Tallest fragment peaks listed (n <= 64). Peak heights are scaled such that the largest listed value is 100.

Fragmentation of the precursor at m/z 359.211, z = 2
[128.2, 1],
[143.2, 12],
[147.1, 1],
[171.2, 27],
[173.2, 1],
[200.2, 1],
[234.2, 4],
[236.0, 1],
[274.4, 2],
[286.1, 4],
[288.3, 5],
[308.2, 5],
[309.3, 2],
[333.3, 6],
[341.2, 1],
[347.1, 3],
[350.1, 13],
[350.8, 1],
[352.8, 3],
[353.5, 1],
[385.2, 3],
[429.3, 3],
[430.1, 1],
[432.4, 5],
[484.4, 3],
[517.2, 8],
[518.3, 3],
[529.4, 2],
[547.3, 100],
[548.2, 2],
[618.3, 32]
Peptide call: VADVVSK
P(correct): 0.99
Formula: C31H56N8O11
Explained intensity: 84%
Precursor neutral mass: 716.407 Da
Marked peaks: y5 = 547.3; y6 = 618.3; b2 = 171.2; precursor-H2O^2 = 350.1; a2 = 143.2; y3 = 333.3; y4 = 432.4; y2 = 234.2; b3 = 286.1; b4 = 385.2; b5 = 484.4; y5 isotope = 548.2; y5-H2O = 529.4; y1 = 147.1

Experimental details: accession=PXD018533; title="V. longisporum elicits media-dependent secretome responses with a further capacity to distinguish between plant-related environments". Sample source (organism): Verticillium longisporum. Sample details: strain: Vl43; material: culture supernatant (exoproteome); medium: simulated xylem medium; time: 4 days in test medium after 4 days pre-culture. Protease for the digest: trypsin. These are CID spectra acquired on LTQ Orbitrap Velos. Fragment m/z values are accurate only to about 0.5.